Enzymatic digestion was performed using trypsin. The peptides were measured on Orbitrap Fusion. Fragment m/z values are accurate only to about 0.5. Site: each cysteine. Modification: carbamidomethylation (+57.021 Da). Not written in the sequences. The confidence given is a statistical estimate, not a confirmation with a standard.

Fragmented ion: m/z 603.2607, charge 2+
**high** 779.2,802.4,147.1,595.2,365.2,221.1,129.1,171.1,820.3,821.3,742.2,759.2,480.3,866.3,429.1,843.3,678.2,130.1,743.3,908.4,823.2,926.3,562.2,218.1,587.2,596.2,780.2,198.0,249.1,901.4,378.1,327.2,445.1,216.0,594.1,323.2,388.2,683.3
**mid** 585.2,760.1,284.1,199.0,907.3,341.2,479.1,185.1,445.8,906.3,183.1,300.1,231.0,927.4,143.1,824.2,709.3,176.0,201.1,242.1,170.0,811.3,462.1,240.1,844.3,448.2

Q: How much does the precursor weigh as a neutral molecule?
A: A neutral mass of 1204.507 Da follows from (m/z − 1.00728) × 2.

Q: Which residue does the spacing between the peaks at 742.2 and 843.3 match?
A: The gap comes to 101.1. The residue that fits is threonine (T), residue mass 101.0.

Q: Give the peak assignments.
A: 129.1 is y(1)-H2O; 147.1 is y(1); 198.0 is b(2)-H2O; 201.1 is y(2)-NH3; 216.0 is b(2); 218.1 is y(2); 365.2 is y(3); 480.3 is y(4); 594.1 is parent-H2O^2+; 595.2 is y(5); 596.2 is y(5) isotope; 709.3 is b(6)-NH3; 742.2 is y(6); 823.2 is b(7)-H2O; 824.2 is b(7)-H2O isotope; 843.3 is y(7); 844.3 is y(7) isotope

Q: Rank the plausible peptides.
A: QSFTM[+15.9949]DDFAK
ID confidence: 99%

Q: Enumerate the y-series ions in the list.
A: y1, y2, y3, y4, y5, y6 and y7.

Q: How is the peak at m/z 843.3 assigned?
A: At m/z 843.3 the ion is y(7), which denotes the last 7 residues (TMDDFAK), charge 1+.